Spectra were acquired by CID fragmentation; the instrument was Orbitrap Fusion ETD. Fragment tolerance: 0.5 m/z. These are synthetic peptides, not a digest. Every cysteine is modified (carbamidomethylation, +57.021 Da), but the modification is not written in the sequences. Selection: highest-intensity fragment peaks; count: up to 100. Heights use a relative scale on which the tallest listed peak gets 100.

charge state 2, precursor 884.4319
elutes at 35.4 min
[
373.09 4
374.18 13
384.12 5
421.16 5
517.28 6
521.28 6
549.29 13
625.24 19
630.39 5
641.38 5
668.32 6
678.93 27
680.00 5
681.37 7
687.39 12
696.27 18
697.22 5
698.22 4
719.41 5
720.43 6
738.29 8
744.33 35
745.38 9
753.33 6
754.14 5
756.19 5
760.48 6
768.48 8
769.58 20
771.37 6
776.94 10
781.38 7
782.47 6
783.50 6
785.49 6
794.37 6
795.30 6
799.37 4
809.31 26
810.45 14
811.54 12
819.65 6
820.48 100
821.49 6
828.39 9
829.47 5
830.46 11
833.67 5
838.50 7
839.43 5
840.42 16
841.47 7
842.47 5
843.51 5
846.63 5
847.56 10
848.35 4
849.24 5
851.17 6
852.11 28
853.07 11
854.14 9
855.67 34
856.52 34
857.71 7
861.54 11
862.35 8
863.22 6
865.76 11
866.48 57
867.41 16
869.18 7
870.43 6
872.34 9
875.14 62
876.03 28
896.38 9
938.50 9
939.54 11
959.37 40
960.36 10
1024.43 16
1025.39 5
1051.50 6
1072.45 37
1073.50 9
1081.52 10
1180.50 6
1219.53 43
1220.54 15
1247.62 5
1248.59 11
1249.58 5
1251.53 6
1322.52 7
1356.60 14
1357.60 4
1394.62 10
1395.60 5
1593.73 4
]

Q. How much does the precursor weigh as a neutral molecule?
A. 1766.849 Da [(m/z − 1.00728) × 2].

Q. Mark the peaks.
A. 374.18 [y3] | 687.39 [y6] | 744.33 [y7] | 872.34 [y8] | 959.37 [y9] | 1072.45 [y10] | 1219.53 [y11] | 1356.60 [y12] | 678.93 [y12++] | 820.48 [y14++] | 855.67 [y15++] | 549.29 [b5] | 696.27 [b6] | 809.31 [b7] | 896.38 [b8] | 1024.43 [b9] | 1081.52 [b10] | 1394.62 [b13] | 1593.73 [b15] | 384.12 [a4] | 521.28 [a5] | 668.32 [a6] | 781.38 [a7] | 1251.53 [a12] | 875.14 [precursor-H2O++] | 697.22 [b6 isotope] | 745.38 [y7 isotope] | 810.45 [b7 isotope] | 960.36 [y9 isotope] | 1025.39 [b9 isotope] | 1073.50 [y10 isotope] | 1220.54 [y11 isotope] | 1357.60 [y12 isotope] | 1395.60 [b13 isotope]

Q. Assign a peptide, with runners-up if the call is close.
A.
1. GAPWHFLSQGPTDAQR [0.99]

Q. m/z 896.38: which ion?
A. m/z: 896.38 | Ion: b8 | Description: the first 8 residues (GAPWHFLS), charge 1+

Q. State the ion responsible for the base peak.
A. Ion: y14++. m/z: 820.48. Corresponds to the last 14 residues (PWHFLSQGPTDAQR), charge 2+.

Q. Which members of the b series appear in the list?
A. b5, b6, b7, b8, b9, b10, b13 and b15.